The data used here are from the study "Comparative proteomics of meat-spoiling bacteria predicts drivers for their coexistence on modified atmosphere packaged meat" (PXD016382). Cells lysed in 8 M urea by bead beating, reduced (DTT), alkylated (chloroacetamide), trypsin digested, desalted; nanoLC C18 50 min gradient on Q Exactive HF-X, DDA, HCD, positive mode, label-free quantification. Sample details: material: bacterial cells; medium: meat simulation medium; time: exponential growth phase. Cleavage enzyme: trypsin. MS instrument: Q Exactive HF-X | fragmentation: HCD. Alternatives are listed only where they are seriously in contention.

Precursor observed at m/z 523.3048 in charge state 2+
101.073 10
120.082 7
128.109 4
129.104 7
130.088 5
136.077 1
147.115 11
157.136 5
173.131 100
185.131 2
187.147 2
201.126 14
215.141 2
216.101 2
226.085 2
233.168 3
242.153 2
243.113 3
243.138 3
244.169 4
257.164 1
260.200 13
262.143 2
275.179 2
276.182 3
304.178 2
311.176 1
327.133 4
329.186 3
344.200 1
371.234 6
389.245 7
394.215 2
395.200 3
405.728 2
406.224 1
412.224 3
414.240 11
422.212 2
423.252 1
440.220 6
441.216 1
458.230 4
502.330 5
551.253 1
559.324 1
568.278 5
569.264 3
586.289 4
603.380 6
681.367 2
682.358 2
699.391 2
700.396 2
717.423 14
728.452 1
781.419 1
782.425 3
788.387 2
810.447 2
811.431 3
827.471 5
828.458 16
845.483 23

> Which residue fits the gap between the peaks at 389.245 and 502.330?
Observed 113.085, residue mass 113.084, matched to leucine or isoleucine (L/I).

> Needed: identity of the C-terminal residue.
K, that is, lysine.

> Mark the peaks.
mz,ion
147.115,y1 +K
260.200,y2 +I
389.245,y3 +E
502.330,y4 +L
603.380,y5 +T
717.423,y6 +N
845.483,y7 +Q
201.126,b2 +SI
329.186,b3 +Q
129.104,y1-18
130.088,y1-17
371.234,y3-18
700.396,y6-17
827.471,y7-18
828.458,y7-17
414.240,y7-18^2+
311.176,b3-18
173.131,a2
187.147,internal-TL-28
215.141,internal-TL
216.101,internal-NT
242.153,internal-IQ
243.113,internal-QN
243.138,internal-LE
458.230,internal-NTLE
101.073,imm Q

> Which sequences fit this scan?
SIQNTLEIK
Est. probability: 99%
Runners-up: none

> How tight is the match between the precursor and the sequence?
Theoretical m/z 523.2980; mass error +12.9 ppm.